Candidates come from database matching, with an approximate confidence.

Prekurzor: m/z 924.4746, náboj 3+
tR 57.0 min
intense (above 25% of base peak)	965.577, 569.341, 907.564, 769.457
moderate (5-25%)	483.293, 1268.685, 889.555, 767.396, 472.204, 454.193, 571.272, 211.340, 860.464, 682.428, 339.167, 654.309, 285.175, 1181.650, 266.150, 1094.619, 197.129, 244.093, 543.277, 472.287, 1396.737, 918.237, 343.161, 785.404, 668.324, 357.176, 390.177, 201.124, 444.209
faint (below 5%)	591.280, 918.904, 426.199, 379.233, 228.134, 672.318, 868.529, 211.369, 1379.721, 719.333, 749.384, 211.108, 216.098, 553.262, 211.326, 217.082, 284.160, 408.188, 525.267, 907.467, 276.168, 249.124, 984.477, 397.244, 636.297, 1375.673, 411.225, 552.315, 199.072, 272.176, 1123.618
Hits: {"EVQDVTISEINFQSSEPVSLPPVTR": "99%"}
Backbone bonds with an ion: 16 of 24
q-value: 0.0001
Source protein: Sll1338 protein (sll1338, P74534)
Position in protein: 142-166
Taxon: Synechocystis sp.
Neutral mass: 2770.402 Da
What each peak is: PV internal at 197.129; SE-H2O internal at 199.072; a2 at 201.124; b2-H2O at 211.108; QS internal at 216.098; SE internal at 217.082; y4-NH3^2 at 228.134; QD internal at 244.093; PVS-H2O internal at 266.150; y2 at 276.168; PVS internal at 284.160; y5^2 at 285.175; b3-H2O at 339.167; VQD internal at 343.161; b3 at 357.176; NFQ internal at 390.177; PVSL internal at 397.244; a4 at 444.209; b4-H2O at 454.193; b4 at 472.204; y4 at 472.287; y9^2 at 483.293; a5 at 543.277; y5-NH3 at 552.315; b5-H2O at 553.262; y5 at 569.341; b5 at 571.272; b6-H2O at 654.309; b6 at 672.318; y6 at 682.428; b7-H2O at 767.396; y7 at 769.457; b7 at 785.404; y8 at 868.529; y9 at 965.577; y10 at 1094.619; y11 at 1181.650; y12 at 1268.685; b12 at 1375.673; y13-NH3 at 1379.721; y13 at 1396.737

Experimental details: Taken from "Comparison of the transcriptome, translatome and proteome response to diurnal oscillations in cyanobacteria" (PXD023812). Organism: Synechocystis sp. PCC 6803 substr. GT-I. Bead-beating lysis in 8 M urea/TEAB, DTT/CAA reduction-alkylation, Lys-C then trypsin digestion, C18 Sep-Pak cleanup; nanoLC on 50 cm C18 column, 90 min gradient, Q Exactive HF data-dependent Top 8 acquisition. Sample details: strain: PCC 6803 substrain GT-I; material: cells; medium: BG-11; setting: turbidostat photobioreactor, artificial day-night light regime, 7% CO2. Protein digestion was performed with trypsin. These are HCD spectra acquired on Q Exactive HF.